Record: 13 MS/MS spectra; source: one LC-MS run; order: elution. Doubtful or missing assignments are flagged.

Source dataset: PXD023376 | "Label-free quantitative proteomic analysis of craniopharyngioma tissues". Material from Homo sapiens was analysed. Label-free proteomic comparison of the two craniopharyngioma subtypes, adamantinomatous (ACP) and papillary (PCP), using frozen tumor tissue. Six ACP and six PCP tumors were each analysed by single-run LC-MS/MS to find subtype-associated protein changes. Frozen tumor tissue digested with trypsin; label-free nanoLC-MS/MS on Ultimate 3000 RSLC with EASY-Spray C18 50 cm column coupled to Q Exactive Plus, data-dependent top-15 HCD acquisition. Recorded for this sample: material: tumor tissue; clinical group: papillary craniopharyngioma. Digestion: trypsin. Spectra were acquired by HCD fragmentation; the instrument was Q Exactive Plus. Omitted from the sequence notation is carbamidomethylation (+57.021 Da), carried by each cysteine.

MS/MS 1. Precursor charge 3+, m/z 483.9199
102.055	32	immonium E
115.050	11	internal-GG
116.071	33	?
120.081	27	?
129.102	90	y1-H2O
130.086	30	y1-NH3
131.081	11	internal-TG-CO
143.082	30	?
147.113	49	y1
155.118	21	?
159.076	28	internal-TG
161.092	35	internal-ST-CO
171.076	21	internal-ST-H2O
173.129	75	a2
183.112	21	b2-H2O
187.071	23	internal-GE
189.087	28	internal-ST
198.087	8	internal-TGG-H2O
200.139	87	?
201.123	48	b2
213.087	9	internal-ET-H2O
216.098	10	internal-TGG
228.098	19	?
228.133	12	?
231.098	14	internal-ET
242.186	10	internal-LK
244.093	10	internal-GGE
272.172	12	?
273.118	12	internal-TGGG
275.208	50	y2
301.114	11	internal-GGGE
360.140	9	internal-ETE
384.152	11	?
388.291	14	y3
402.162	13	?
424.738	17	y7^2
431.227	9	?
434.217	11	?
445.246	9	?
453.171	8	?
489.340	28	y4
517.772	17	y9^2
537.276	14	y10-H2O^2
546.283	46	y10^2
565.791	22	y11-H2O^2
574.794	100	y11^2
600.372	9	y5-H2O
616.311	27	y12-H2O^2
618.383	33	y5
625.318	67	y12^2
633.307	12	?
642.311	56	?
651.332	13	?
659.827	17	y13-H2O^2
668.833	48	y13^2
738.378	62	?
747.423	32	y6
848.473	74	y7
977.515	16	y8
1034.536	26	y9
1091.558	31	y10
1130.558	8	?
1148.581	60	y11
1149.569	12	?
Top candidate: ISTGGGETEETLKK (very strong, 99%)
Chemical formula: C60H104N16O25; Theoretical neutral mass: 1448.7359 Da; Error: +1.4 ppm; Explained intensity: 74%; Measured neutral mass: 1448.738 Da

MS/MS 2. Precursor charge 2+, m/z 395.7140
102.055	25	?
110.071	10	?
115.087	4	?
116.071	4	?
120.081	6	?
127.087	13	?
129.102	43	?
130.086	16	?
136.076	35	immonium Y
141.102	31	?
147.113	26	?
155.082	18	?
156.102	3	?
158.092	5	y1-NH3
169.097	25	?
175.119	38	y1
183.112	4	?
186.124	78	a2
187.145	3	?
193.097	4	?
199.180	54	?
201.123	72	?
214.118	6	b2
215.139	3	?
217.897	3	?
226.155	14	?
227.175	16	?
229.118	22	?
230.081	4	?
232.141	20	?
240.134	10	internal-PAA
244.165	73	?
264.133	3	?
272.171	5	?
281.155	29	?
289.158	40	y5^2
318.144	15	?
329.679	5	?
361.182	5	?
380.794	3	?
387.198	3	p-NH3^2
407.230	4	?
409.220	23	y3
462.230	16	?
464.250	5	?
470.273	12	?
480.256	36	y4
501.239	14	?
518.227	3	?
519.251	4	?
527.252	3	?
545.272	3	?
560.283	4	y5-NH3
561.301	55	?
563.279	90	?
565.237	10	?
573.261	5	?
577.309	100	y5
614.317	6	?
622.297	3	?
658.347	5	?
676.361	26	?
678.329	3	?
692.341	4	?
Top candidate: NVPAAYR (weak, 40%)
Measured neutral mass: 789.413 Da

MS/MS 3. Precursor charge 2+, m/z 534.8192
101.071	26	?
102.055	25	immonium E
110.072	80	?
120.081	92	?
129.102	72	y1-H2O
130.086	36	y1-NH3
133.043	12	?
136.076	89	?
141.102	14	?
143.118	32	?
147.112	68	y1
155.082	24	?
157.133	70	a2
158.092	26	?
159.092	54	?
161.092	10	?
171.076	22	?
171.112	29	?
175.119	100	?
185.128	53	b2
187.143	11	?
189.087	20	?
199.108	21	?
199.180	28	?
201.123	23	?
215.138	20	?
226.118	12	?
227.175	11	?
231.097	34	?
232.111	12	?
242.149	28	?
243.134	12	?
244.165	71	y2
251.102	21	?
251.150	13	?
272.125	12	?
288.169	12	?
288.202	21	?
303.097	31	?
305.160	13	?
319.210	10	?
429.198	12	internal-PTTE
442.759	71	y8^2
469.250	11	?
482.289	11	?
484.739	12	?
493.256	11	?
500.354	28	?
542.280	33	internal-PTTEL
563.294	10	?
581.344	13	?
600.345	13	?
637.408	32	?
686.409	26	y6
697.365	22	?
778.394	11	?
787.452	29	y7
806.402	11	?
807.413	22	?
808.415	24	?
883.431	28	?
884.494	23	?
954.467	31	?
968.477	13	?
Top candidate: IAPTTELVPK (strong, 85%)
Chemical formula: C49H85N11O15; Theoretical neutral mass: 1067.6227 Da; Error: +1.1 ppm; Explained intensity: 30%; Measured neutral mass: 1067.624 Da

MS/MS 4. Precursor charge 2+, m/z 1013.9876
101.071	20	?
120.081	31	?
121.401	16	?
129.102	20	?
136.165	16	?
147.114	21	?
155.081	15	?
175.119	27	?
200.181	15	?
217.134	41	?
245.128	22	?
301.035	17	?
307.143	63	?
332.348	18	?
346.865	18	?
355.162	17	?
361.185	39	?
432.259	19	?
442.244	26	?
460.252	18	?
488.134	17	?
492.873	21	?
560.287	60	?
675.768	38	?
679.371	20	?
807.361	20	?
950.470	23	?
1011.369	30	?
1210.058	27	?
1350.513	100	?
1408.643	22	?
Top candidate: not identified
Measured neutral mass: 2025.961 Da

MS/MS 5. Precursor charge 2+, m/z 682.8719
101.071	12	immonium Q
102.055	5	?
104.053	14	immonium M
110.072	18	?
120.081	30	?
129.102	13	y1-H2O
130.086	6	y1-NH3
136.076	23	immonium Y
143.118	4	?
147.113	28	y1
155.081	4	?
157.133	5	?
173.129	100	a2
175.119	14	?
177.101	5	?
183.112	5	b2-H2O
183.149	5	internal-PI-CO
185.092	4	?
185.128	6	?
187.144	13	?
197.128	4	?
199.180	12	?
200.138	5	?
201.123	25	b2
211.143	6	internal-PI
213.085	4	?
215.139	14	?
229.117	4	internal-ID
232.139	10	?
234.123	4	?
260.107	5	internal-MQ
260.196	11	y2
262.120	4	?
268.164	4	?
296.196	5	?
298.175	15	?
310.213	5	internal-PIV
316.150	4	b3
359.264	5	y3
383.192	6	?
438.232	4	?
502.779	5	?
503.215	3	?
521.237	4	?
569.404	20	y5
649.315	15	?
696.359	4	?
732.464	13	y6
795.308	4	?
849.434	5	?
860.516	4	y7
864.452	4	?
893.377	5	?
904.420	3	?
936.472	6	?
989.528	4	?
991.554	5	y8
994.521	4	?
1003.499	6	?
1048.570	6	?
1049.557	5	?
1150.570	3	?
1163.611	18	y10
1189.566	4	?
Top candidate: SIDGMQYPIVIK via the M+1 peak (strong, 90%)
Chemical formula: C62H102N14O18S; Theoretical neutral mass: 1362.7217 Da; Explained intensity: 53%; Measured neutral mass: 1363.729 Da (M+1 peak)

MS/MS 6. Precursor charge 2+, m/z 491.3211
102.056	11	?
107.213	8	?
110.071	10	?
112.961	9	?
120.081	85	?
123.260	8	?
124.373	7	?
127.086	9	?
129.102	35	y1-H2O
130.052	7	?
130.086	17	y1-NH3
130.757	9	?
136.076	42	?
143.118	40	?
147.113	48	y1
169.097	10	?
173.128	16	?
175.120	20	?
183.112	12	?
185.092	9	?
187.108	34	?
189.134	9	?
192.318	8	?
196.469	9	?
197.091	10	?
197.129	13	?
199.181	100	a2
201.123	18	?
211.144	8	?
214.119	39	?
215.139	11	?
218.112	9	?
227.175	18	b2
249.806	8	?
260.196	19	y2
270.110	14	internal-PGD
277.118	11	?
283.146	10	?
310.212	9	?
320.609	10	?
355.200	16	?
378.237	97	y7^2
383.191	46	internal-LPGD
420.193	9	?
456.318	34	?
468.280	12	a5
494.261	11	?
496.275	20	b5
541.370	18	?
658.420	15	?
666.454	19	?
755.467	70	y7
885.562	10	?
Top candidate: LLPGDIILK (strong, 85%)
Chemical formula: C47H84N10O12; Theoretical neutral mass: 980.6270 Da; Error: +0.6 ppm; Explained intensity: 43%; Measured neutral mass: 980.628 Da

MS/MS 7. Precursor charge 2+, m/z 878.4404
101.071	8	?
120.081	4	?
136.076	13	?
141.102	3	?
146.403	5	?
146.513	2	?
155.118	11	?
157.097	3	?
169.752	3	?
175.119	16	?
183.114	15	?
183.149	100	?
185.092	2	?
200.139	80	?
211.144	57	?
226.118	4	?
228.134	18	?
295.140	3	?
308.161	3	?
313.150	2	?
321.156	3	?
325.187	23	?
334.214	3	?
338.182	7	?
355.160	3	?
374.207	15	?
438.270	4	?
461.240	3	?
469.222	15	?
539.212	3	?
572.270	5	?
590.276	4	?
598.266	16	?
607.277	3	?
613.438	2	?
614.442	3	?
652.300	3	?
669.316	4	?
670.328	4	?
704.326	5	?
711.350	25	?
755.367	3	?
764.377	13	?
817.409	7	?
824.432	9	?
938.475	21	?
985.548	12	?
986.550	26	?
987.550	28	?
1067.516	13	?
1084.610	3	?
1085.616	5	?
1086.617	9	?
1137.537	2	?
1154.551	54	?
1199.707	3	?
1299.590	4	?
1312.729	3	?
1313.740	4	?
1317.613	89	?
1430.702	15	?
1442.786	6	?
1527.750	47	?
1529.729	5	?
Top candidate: no peptide assigned
Measured neutral mass: 1754.866 Da

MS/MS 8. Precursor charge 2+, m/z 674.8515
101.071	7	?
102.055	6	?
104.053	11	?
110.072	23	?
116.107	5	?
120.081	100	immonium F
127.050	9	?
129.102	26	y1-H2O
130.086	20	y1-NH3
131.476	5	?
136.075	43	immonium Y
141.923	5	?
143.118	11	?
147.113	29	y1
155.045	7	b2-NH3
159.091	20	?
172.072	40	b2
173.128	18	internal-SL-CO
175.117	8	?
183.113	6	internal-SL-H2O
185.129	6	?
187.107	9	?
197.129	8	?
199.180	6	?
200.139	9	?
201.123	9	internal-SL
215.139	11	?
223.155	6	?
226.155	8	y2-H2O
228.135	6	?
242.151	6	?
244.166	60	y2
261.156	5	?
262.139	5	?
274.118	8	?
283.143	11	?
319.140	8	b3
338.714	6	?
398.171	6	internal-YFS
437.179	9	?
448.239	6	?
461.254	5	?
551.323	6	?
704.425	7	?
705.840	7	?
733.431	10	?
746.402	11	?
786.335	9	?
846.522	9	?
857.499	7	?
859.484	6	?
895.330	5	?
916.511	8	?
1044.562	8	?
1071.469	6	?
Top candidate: GNFYYFSLIPK (moderate, 80%)
Measured neutral mass: 1347.688 Da

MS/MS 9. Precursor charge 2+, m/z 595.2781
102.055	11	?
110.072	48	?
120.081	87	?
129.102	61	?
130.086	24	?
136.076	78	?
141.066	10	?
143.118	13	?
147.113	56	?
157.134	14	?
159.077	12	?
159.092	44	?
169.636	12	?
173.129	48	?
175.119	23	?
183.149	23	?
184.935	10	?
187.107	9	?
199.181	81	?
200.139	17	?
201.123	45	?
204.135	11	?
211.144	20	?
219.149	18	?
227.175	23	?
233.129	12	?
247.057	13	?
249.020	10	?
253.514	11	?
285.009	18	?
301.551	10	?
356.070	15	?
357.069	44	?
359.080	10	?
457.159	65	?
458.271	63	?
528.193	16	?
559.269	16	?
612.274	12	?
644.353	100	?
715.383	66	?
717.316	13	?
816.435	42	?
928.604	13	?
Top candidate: no confident match
Measured neutral mass: 1188.542 Da

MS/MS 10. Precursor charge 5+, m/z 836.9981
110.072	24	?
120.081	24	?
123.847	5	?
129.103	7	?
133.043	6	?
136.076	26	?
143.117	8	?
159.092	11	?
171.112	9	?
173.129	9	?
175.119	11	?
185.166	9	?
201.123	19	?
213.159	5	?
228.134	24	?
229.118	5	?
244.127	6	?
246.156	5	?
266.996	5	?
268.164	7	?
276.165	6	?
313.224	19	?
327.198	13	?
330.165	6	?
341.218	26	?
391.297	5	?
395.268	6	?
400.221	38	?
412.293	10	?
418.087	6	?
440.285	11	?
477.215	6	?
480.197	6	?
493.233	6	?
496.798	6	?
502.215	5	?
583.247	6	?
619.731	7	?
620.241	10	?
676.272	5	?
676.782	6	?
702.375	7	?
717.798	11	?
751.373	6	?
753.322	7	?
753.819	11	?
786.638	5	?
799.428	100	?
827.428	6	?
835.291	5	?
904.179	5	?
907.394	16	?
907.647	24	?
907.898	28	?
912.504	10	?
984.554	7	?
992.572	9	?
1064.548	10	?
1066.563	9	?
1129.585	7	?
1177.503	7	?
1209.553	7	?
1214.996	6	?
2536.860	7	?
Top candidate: no peptide assigned
Measured neutral mass: 4179.954 Da

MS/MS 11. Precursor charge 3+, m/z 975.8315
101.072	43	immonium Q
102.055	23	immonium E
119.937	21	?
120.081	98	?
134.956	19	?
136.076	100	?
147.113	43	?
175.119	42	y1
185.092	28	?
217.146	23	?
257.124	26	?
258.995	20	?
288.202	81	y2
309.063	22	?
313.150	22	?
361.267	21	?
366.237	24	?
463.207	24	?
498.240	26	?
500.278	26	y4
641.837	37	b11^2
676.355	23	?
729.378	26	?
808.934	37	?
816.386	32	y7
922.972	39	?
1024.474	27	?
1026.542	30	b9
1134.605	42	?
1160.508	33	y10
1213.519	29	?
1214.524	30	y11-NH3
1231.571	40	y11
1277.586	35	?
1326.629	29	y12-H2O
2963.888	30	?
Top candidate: KPTETQELVQQVLSLATQDSDNPDLR (strong, 90%)
Chemical formula: C123H205N35O47; Theoretical neutral mass: 2924.4727 Da; Error: -0.0 ppm; Explained intensity: 36%; Measured neutral mass: 2924.473 Da

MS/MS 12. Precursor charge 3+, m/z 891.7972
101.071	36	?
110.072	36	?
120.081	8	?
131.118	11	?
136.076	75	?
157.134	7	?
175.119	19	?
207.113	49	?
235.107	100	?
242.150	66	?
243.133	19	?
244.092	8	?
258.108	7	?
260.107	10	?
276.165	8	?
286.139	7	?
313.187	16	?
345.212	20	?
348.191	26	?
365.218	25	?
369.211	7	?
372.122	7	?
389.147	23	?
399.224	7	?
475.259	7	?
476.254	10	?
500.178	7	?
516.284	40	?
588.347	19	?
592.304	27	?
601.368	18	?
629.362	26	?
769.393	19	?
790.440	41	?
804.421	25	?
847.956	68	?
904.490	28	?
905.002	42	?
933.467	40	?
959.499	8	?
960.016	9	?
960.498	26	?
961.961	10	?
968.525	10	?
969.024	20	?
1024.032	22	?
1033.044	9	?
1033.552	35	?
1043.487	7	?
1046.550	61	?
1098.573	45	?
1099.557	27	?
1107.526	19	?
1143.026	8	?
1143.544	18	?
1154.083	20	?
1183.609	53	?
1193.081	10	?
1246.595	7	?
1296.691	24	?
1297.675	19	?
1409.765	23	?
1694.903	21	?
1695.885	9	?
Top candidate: unidentified
Measured neutral mass: 2672.370 Da

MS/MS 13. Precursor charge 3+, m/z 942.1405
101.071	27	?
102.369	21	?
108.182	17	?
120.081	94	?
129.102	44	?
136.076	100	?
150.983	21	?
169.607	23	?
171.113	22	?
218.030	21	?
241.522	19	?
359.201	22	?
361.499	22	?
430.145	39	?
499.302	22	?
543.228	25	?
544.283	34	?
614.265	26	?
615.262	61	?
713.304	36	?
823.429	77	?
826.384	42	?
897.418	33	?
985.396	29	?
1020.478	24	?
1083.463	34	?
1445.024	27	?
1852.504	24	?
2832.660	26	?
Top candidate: unidentified
Measured neutral mass: 2823.400 Da